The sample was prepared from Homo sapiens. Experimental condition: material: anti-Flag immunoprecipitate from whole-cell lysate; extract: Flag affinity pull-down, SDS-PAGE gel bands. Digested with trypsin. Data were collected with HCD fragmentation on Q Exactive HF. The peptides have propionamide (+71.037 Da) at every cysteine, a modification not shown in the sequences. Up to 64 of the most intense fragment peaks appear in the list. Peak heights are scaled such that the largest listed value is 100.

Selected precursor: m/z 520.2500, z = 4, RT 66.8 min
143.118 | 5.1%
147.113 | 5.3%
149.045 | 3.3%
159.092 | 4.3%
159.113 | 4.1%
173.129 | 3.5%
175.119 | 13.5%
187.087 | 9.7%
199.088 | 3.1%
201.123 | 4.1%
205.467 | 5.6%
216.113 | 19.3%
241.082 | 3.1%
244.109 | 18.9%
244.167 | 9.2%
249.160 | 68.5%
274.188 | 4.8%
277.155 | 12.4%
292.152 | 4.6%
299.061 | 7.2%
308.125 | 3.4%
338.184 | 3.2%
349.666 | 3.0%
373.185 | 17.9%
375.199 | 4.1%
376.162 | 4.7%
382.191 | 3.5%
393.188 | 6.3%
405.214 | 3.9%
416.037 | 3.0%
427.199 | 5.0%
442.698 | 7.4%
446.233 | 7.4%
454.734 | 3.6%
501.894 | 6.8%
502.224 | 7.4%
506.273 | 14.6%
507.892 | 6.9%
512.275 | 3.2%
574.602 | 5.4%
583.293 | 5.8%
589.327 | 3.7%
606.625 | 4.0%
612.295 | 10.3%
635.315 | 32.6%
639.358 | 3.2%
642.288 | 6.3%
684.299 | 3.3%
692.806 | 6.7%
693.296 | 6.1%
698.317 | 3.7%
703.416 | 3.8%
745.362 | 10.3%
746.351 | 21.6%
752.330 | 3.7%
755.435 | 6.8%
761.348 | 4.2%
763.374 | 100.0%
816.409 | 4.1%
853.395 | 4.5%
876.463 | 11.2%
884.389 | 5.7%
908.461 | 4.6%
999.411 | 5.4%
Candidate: GWLSLHTGNLDGEDHAAER [firm]
Modified residues: none | Molecular formula: C88H132N28O31 | Share of listed intensity explained: 25% | Bond coverage: 12 of 18 | Source protein: Small ribosomal subunit protein uS3m (MRPS24, Q96EL2)
Ions assigned:
143.118 | 5.1% "n/a"
147.113 | 5.3% "n/a"
149.045 | 3.3% "n/a"
159.092 | 4.3% "W immonium"
159.113 | 4.1% "n/a"
173.129 | 3.5% "n/a"
175.119 | 13.5% "y1"
187.087 | 9.7% "n/a"
199.088 | 3.1% "n/a"
201.123 | 4.1% "n/a"
205.467 | 5.6% "n/a"
216.113 | 19.3% "a2"
241.082 | 3.1% "n/a"
244.109 | 18.9% "b2"
244.167 | 9.2% "n/a"
249.160 | 68.5% "n/a"
274.188 | 4.8% "n/a"
277.155 | 12.4% "n/a"
292.152 | 4.6% "y5^2+"
299.061 | 7.2% "n/a"
308.125 | 3.4% "n/a"
338.184 | 3.2% "internal-SLH"
349.666 | 3.0% "y6^2+"
373.185 | 17.9% "n/a"
375.199 | 4.1% "y3"
376.162 | 4.7% "n/a"
382.191 | 3.5% "n/a"
393.188 | 6.3% "n/a"
405.214 | 3.9% "n/a"
416.037 | 3.0% "n/a"
427.199 | 5.0% "n/a"
442.698 | 7.4% "y8^2+"
446.233 | 7.4% "y4"
454.734 | 3.6% "n/a"
501.894 | 6.8% "n/a"
502.224 | 7.4% "n/a"
506.273 | 14.6% "n/a"
507.892 | 6.9% "y14^3+"
512.275 | 3.2% "n/a"
574.602 | 5.4% "y16^3+"
583.293 | 5.8% "y5"
589.327 | 3.7% "n/a"
606.625 | 4.0% "n/a"
612.295 | 10.3% "y17^3+"
635.315 | 32.6% "n/a"
639.358 | 3.2% "n/a"
642.288 | 6.3% "y12^2+"
684.299 | 3.3% "y13-NH3^2+"
692.806 | 6.7% "y13^2+"
693.296 | 6.1% "n/a"
698.317 | 3.7% "y6"
703.416 | 3.8% "n/a"
745.362 | 10.3% "n/a"
746.351 | 21.6% "n/a"
752.330 | 3.7% "y14-H2O^2+"
755.435 | 6.8% "n/a"
761.348 | 4.2% "y14^2+"
763.374 | 100.0% "n/a"
816.409 | 4.1% "n/a"
853.395 | 4.5% "n/a"
876.463 | 11.2% "n/a"
884.389 | 5.7% "y8"
908.461 | 4.6% "n/a"
999.411 | 5.4% "y9"